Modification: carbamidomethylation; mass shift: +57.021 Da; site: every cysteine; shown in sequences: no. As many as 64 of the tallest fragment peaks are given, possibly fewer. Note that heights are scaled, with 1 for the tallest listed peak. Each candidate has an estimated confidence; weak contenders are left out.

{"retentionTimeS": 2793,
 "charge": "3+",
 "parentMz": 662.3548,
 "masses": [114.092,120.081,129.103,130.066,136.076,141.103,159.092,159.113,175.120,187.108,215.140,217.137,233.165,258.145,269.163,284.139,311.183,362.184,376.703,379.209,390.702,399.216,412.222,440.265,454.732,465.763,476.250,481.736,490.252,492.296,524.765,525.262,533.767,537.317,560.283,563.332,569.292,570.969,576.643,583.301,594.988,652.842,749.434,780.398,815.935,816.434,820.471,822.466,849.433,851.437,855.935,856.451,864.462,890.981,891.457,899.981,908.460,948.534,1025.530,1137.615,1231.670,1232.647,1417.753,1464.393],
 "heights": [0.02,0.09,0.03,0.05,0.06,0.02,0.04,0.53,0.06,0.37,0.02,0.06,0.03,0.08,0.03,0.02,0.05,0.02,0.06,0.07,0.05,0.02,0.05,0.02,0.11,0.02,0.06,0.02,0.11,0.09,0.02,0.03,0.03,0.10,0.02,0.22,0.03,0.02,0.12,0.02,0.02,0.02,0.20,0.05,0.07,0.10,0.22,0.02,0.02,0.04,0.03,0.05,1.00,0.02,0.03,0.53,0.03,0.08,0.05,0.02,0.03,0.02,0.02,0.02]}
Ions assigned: 120.081: F immonium | 159.092: W immonium | 159.113: a2 | 175.120: y1 | 187.108: b2 | 258.145: b3 | 284.139: int. WP | 311.183: int. PGR | 362.184: y3-NH3 | 379.209: y3 | 412.222: b5 | 465.763: y9-H2O^2 | 492.296: y4 | 563.332: y5 | 576.643: y15^3 | 583.301: b10^2 | 749.434: y7 | 780.398: int. PGRWPW | 815.935: y14^2 | 816.434: y14^2 M+1 | 820.471: y8 | 864.462: y15^2 | 890.981: y16-H2O^2 | 891.457: y16-NH3^2 | 899.981: y16^2 | 948.534: y9 | 1231.670: y11 | 1417.753: y12
Peptide candidates:
* SVAPGRWPWQASVALGFR [0.99]
Modified residues: none; Theoretical neutral mass: 1984.0431 Da; Precursor error: -0.3 ppm; Share of listed intensity explained: 76%; Bond coverage: 13 of 17; Protein: Transmembrane protease serine 5 (TMPRSS5, Q9H3S3); Residues: 223-240; Taxon: Homo sapiens; Order not shown by the fragments: S1-V2, P8-W9, S12-V13, G16-F17

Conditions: This sample is of Homo sapiens origin. Fragmentation = HCD.